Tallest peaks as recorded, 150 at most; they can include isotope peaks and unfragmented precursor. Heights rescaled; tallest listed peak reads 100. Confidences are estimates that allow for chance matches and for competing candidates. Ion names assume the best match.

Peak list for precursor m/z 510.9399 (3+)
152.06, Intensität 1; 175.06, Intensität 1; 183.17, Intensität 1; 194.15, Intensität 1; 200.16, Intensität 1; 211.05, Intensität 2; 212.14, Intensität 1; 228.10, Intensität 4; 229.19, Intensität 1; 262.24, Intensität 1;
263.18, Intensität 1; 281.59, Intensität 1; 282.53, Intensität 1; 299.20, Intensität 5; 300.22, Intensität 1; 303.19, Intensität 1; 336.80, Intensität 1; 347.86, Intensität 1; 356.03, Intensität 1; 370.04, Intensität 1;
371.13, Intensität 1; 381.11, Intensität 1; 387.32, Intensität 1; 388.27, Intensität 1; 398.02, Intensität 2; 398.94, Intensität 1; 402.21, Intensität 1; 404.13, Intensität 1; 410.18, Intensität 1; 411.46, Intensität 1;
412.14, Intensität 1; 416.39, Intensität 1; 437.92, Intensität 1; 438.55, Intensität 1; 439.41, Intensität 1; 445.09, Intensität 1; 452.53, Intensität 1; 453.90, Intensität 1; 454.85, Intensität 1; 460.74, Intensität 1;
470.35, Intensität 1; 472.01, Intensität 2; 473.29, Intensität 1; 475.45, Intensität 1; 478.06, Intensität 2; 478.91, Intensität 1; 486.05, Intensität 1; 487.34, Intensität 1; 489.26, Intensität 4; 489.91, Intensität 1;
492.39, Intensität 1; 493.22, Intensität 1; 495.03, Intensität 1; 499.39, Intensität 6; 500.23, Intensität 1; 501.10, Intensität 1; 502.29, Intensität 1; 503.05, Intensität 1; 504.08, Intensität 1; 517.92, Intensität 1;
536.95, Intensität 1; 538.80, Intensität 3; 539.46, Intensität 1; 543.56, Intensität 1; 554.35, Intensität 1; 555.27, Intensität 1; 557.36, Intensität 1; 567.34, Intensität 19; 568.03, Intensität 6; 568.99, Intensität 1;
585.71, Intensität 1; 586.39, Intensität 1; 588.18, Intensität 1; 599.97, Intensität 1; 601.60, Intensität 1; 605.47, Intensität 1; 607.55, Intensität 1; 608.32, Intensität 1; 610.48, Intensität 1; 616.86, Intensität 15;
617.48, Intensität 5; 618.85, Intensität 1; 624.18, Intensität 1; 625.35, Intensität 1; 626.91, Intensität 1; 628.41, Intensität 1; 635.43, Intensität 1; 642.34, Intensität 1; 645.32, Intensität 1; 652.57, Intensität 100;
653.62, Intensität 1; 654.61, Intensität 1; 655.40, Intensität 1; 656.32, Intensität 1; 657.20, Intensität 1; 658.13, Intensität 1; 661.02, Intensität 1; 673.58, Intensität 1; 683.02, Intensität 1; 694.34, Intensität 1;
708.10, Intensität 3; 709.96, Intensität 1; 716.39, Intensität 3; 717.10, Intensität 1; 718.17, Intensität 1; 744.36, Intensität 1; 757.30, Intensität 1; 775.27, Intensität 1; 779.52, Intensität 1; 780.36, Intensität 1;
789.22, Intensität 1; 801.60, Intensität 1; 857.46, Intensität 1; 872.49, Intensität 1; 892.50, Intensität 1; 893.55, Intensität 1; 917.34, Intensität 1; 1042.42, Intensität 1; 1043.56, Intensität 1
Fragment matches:
y8++: 489.26
y9++: 538.80
y10++: 567.34
y11++: 616.86
y12++: 652.57
y13++: 716.39
b2: 228.10
b3: 299.20
b2-NH3: 211.05
Best candidate: VQAVGVAPDRFESR (almost certain, 99%)
PTMs: none | Elemental formula: C66H107N21O21 | Intensity explained: 74% | Backbone bonds with an ion: 6 of 13 | Protein match: Os02g0686600 protein (Os02g0686600, Q0DYK2) | Measured neutral mass: 1529.798 Da

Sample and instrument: In terms of species, the sample is from Oryza sativa. Conditions of this sample: material: undifferentiated cultured cells; extract: tryptic digest; fraction: IEF fraction 4. Enzymatic digestion was performed using trypsin. The mass spectrometer used for acquisition was LTQ Orbitrap. The fragment scans are low resolution (about ±0.5 m/z).